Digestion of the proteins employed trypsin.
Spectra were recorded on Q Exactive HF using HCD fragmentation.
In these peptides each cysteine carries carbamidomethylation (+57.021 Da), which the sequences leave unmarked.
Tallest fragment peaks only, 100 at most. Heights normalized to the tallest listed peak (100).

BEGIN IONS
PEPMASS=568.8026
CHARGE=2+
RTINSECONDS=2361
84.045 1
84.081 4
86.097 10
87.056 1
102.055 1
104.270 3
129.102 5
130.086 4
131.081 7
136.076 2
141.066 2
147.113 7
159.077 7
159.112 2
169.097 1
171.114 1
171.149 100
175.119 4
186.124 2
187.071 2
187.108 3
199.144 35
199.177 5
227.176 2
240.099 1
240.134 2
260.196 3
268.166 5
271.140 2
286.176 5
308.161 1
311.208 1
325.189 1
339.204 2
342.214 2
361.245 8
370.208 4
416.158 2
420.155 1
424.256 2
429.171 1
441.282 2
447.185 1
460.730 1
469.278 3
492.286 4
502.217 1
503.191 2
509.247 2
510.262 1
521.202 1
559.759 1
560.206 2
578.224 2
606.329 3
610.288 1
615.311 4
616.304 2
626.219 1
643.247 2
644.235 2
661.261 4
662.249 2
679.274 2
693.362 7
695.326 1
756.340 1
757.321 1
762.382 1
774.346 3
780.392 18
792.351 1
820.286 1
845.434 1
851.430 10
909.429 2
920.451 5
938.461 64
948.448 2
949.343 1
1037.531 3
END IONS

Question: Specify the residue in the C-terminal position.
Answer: K, that is, lysine.

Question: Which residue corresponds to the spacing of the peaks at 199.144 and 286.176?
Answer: The spacing comes out at 87.032. That corresponds to serine (S), residue mass 87.032.

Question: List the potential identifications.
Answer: VVSASSNMTIK, 0.99

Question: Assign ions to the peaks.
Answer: 171.15 is a2, 938.46 is y9, 199.14 is b2, 780.39 is y7, 851.43 is y8, 86.10 is imm L/I, 361.25 is y3, 131.08 is internal SA-CO, 147.11 is y1, 159.08 is internal SA, 693.36 is y6, 286.18 is b3, 920.45 is y9-H2O, 268.17 is b3-H2O, 129.10 is y1-H2O, 84.08 is imm K-NH3, 492.29 is y4, 130.09 is y1-NH3, 187.11 is internal VS, 606.33 is y5, 1037.53 is y10, 260.20 is y2, 141.07 is internal SA-H2O, 159.11 is internal VS-CO, 339.20 is b4-H2O, 510.26 is y10-H2O++, 460.73 is y9-H2O++, 762.38 is y7-H2O, 87.06 is imm N, 420.16 is internal SSNM, 169.10 is internal VS-H2O